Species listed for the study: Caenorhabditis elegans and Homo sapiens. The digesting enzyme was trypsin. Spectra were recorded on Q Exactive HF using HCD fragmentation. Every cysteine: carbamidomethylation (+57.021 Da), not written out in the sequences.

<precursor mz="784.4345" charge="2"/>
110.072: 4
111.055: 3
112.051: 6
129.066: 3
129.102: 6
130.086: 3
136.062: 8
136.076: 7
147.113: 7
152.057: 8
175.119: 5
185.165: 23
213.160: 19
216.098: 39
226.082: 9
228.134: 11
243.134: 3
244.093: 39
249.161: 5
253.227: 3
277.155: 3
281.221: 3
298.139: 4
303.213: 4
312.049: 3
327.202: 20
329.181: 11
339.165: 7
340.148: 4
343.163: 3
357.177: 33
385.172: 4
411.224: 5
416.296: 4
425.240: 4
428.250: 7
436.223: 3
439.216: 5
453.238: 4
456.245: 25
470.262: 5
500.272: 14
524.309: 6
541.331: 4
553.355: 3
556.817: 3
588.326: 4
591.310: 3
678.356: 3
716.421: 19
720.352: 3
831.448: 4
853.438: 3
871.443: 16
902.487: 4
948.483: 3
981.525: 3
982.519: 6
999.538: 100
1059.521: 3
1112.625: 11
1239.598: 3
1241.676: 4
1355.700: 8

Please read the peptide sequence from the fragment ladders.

Precursor m/z = 784.4345, charge = 2+, neutral mass = 1566.854 Da.

y series, reading in from the C-terminus, initial value water plus a proton (19.018):
y1 147.113: +128.095 = K
y2 303.213: +156.100 = R
y3 416.296: +113.083 = L/I
y4 553.355: +137.059 = H
y5 716.421: +163.066 = Y
y6 831.448: +115.027 = D
y7 902.487: +71.039 = A
y8 999.538: +97.051 = P
y9 1112.625: +113.087 = L/I
y10 1241.676: +129.051 = E
y11 1355.700: +114.024 = N
The gap from the last y ion to the whole peptide (MH+) is 212.16, which corresponds to possibly L/I + V

b ions: N-terminus first, starting mass one proton (1.007):
b2 213.160: +212.153 = possibly L/I + V
b3 327.202: +114.042 = N
b4 456.245: +129.043 = E

That gives {212.153}NELPADYHLRK; these steps do not settle the rest. Each L may be isoleucine.

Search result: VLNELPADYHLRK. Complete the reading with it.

The gap of 212.153 is VL, calculated 212.152.
Whole peptide: calculated 1566.852 Da, measured 1566.854.

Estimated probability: 99%
Fragment matches:
110.072,imm H
129.102,y1-H2O
130.086,y1-NH3
136.076,imm Y
147.113,y1
185.165,a2
213.160,b2
216.098,int. NE-CO
226.082,int. NE-H2O
228.134,int. LN
243.134,int. EL
244.093,int. NE
303.213,y2
327.202,b3
339.165,int. LNE-H2O
357.177,int. LNE
411.224,int. ELPA
416.296,y3
428.250,a4
439.216,b4-NH3
456.245,b4
470.262,int. LNEL
500.272,y8²⁺
553.355,y4
556.817,y9²⁺
678.356,y11²⁺
716.421,y5
831.448,y6
902.487,y7
981.525,y8-H2O
982.519,y8-NH3
999.538,y8
1112.625,y9
1241.676,y10
1355.700,y11